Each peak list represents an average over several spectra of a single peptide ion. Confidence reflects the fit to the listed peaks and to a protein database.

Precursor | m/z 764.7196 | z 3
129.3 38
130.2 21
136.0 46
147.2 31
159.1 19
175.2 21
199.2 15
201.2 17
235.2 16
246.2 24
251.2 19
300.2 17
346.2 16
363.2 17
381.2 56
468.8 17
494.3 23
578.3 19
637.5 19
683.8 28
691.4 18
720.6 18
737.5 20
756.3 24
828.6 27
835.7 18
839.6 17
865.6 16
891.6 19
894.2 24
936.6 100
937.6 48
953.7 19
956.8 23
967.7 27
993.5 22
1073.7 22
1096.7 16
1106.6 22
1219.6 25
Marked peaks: y1 147.2; y2 246.2; y5 637.5; y7 839.6; y8 936.6; y9 1073.7; y18 2+ 956.8; y19 3+ 683.8; b3 381.2; b4 494.3; b6 737.5; b8 865.6; b10 993.5; b11 1106.6; b12 1219.6; b16 2+ 828.6; b17 2+ 894.2; b18 2+ 967.7; b3-H2O 363.2; b9 2+ or y8 2+ 468.8; y8 M+1 937.6
Likeliest peptide: DQHLQDGAAGLLHPSDMFIVK - confident
Modifications: none
Molecular formula: C101H158N28O31S
Calculated monoisotopic mass: 2291.1369 Da
Bond coverage: 15 of 20
Order taken from the database: D1-Q2, Q5-D6, G7-A8, A9-G10, S15-D16

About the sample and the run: organism=Zea mays. Fragmentation method: HCD. MS2 resolution: low (0.5 m/z tolerance).